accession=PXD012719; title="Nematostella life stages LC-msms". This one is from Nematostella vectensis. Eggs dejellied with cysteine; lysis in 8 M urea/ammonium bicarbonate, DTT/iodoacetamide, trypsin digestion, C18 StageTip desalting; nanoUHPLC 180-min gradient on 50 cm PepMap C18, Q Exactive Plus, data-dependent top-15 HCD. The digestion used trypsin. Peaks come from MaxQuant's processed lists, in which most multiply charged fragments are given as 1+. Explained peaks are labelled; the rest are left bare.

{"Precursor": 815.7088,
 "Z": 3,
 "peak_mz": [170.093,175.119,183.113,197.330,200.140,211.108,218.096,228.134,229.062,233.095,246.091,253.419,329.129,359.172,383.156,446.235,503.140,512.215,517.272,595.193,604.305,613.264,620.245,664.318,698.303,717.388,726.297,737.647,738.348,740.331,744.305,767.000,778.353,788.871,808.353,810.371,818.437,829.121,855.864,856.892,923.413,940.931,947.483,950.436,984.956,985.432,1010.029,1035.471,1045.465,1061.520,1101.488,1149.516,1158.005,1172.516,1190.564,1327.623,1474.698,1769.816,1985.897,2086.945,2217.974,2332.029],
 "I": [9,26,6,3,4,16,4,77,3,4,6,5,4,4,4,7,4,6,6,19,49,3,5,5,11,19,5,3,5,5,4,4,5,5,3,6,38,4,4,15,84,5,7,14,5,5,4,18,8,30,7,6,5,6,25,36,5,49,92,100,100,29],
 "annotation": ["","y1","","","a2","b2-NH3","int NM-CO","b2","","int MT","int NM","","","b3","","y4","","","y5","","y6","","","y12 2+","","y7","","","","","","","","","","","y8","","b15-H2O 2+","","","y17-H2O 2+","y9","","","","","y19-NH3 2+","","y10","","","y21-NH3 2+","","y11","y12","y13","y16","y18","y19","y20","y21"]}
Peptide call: INMTSEGHTFHENETLSAAAER
Match confidence: 99%
Matched intensity: 73% | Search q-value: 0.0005 | Measured neutral mass: 2444.105 Da | Order not fixed by the main ion series: S5-E6, G7-T9, A19-E21